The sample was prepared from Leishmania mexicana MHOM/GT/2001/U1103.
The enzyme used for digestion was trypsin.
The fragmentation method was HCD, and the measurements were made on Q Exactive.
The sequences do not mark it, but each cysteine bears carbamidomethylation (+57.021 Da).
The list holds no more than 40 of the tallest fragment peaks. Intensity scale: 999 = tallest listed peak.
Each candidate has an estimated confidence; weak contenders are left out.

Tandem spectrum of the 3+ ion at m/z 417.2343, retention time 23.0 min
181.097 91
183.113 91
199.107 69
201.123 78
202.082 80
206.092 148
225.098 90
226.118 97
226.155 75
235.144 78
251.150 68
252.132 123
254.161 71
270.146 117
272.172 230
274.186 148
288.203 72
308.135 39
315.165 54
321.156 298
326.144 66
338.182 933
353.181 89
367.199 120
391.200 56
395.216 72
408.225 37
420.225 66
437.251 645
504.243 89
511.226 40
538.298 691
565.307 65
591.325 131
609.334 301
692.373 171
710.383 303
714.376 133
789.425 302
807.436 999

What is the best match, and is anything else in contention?
NSLKPTATVYR [very strong]

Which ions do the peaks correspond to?
181.10 int. PT-18 | 183.11 int. SL-18 | 199.11 int. PT | 201.12 int. SL | 202.08 b2 | 226.16 int. KP | 252.13 int. PTA-18 | 270.15 int. PTA | 315.17 b3 | 321.16 y2-17 | 338.18 y2 | 395.22 y7-18(2+) | 420.23 y3-17 | 437.25 y3 | 538.30 y4 | 591.33 y5-18 | 609.33 y5 | 692.37 y6-18 | 710.38 y6 | 789.43 y7-18 | 807.44 y7